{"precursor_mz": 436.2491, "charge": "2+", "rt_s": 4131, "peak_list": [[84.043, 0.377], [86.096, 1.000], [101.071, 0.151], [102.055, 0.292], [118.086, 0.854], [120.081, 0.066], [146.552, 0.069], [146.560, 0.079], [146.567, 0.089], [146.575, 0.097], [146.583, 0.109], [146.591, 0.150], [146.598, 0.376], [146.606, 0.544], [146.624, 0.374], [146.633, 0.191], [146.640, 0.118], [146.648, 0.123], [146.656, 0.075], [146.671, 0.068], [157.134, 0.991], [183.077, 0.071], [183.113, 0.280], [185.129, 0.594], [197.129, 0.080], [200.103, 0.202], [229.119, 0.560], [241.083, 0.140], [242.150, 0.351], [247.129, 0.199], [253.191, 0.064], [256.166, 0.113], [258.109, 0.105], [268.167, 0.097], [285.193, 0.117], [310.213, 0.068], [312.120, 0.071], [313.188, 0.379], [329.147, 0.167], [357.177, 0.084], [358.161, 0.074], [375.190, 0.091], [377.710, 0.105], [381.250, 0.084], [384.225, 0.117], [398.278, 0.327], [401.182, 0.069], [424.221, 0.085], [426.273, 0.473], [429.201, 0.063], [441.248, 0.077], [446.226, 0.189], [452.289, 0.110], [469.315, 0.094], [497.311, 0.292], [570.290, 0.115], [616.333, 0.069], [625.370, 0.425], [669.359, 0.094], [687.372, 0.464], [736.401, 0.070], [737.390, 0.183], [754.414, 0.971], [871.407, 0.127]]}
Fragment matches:
118.09,y1
247.13,y2
375.19,y3
446.23,y4
616.33,y6
687.37,y7
185.13,b2
256.17,b3
313.19,b4
426.27,b5
497.31,b6
625.37,b7
754.41,b8
229.12,y2-H2O
357.18,y3-H2O
358.16,y3-NH3
429.20,y4-NH3
669.36,y7-H2O
736.40,b8-H2O
737.39,b8-NH3
157.13,a2
285.19,a4
398.28,a5
469.32,a6
200.10,internal AQ
242.15,internal LAG
258.11,internal QE
329.15,internal AQE
86.10,imm L/I
101.07,imm Q
102.06,imm E
Best candidate: ALAGLAQEV
Conf.: near certain, 99%
Modifications: none
Molecular formula: C38H66N10O13
Monoisotopic mass: 870.4811 Da
Precursor error: +2.9 ppm
Protein: Protein KRBA1 (KRBA1, A5PL33)
Position in protein: 820-828
Protein's organism: Homo sapiens
Precursor neutral mass: 870.484 Da
Residues the ladder does not order: A1-L2

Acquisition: The sample derives from Homo sapiens. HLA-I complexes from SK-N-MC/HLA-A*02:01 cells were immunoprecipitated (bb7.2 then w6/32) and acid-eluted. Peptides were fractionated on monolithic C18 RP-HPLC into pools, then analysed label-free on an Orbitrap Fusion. Sample details: run type: fraction series; strain: SK-N-MC expressing HLA-A*02:01; material: cells; health: Ewing sarcoma; treatment: untreated; extract: HLA class I peptides (bb7.2 immunoprecipitation); fraction: 10. Data were acquired on peptides that had not been treated with a protease. The mass spectrometer was Orbitrap Fusion.